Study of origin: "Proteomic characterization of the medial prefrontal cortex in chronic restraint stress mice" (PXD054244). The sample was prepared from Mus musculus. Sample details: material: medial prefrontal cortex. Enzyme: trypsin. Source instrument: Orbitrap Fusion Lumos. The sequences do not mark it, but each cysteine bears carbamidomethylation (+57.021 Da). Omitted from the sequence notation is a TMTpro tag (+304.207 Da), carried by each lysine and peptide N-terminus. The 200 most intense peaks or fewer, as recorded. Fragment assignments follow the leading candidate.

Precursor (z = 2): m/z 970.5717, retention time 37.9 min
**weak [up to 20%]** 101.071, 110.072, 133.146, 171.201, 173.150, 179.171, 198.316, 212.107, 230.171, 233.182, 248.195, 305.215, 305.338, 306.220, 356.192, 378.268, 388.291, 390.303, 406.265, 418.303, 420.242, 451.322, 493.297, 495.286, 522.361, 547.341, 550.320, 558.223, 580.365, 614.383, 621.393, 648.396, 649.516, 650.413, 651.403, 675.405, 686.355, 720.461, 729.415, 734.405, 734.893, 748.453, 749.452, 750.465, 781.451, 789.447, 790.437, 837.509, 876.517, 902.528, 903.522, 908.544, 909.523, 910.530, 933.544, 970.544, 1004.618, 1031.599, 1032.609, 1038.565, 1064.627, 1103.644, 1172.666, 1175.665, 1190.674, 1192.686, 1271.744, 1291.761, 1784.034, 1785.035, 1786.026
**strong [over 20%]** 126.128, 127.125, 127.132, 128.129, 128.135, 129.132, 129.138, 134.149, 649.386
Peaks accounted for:
- 101.071: Q immonium
- 126.128: reporter
- 127.125: reporter
- 127.132: reporter
- 128.129: reporter
- 128.135: reporter
- 129.132: reporter
- 129.138: reporter
- 133.146: reporter
- 134.149: reporter
- 305.215: whole tag
- 306.220: whole tag isotope
- 356.192: internal QGVA
- 378.268: a(1)
- 406.265: b(1)
- 451.322: y(1)
- 493.297: b(2)
- 550.320: b(3)
- 580.365: y(2)
- 621.393: a(4)
- 649.386: b(4)
- 651.403: y(3)
- 720.461: a(5)
- 748.453: b(5)
- 749.452: b(5) isotope
- 750.465: y(4)
- 837.509: y(5)
- 876.517: b(6)
- 908.544: y(6)
- 933.544: b(7)
- 1004.618: a(8)
- 1032.609: b(8)
- 1064.627: y(8)
- 1103.644: b(9)
- 1172.666: b(10)-H2O
- 1175.665: y(9)-NH3
- 1190.674: b(10)
- 1192.686: y(9)
- 1271.744: b(11)-H2O
- 1291.761: y(10)
Rank 1: TSGVVQGVASVAEK [99%]
Mods: only the fixed ones | Theoretical neutral mass: 1939.1235 Da | Error: +2.7 ppm | Bonds covered: 13 of 13 | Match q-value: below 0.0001 | From protein: Beta-synuclein (Sncb, Q91ZZ3) | Neutral mass: 1939.129 Da | Order not fixed by the main ion series: none